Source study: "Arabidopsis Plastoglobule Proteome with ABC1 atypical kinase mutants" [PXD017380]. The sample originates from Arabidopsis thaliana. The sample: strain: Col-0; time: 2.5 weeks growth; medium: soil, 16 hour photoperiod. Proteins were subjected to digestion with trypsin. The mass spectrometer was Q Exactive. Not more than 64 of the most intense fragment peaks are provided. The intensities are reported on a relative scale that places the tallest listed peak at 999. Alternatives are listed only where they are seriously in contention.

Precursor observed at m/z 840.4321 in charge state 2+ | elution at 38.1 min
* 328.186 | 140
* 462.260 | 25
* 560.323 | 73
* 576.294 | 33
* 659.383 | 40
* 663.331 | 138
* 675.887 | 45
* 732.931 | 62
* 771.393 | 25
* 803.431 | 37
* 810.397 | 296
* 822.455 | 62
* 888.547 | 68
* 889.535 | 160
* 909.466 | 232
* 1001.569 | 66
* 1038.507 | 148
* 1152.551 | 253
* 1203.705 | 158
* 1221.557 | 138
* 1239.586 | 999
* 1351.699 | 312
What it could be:
1) LDVISNEVFSNC[+57.0215]LR[+14.0157], probability 85%
Mods: carbamidomethylation on C12 and methylation on R14
Chemical formula: C72H118N20O24S
Precursor error: +8.8 ppm
Cleavages seen: 8 of 13
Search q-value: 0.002
Measured neutral mass: 1678.850 Da
Ions assigned: 328.186 (b3), 576.294 (y4), 663.331 (y5), 771.393 (b7), 810.397 (y6), 909.466 (y7), 1038.507 (y8), 1152.551 (y9), 1239.586 (y10)